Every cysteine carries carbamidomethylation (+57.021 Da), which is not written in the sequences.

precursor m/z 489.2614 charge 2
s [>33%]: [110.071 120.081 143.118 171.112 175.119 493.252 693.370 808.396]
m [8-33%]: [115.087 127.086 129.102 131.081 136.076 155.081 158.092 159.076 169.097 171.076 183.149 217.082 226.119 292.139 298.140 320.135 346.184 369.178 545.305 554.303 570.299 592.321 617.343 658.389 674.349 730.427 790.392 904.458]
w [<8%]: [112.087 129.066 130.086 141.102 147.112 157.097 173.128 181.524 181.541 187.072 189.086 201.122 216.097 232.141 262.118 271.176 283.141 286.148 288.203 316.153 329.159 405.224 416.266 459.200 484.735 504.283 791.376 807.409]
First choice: (-17.03)-QAHLEGALR
Certainty: confident
Modified residues: cyclisation to pyroglutamate on the N-terminus; Molecular formula: C42H68N14O13; Backbone bonds with an ion: 5 of 8; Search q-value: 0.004; Protein: Multimerin-1 (Mmrn1, B2RPV6); Location: 469-477; Neutral mass: 976.508 Da; Stretches of unproven order: Q1-H3, G6-A7
Explained peaks:
110.071: imm. H
112.087: imm. R-17
155.081: a2
158.092: y1-17
175.119: y1
271.176: y2-17
288.203: y2
292.139: a3
320.135: b3
416.266: y4
545.305: y5
658.389: y6
Looks chimeric with: AVDTVFNGR [z=2] - b2 171.112, y2 232.141, y3 346.184, y4 493.252, y5 592.321, y6 693.370, y7 808.396

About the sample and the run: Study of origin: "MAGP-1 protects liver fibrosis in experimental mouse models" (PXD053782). Taxon: Mus musculus. The study asks how loss of the microfibril protein MFAP-2 affects the extracellular matrix in fibrotic mouse liver. Livers from Mfap2 knockout mice and wild-type littermates, both given carbon tetrachloride (CCl4) for 8 weeks, were decellularized, and the insoluble matrisome of the scaffolds was compared by label-free proteomics. Experimental condition: material: liver extracellular matrix scaffold; genotype: wild type (Mfap2+/+ littermate); treatment: carbon tetrachloride (CCl4) injection; time: 8 weeks of CCl4; extract: decellularized insoluble matrix, in-solution digest. Proteins were subjected to digestion with trypsin. Measured on LTQ Orbitrap Elite (HCD).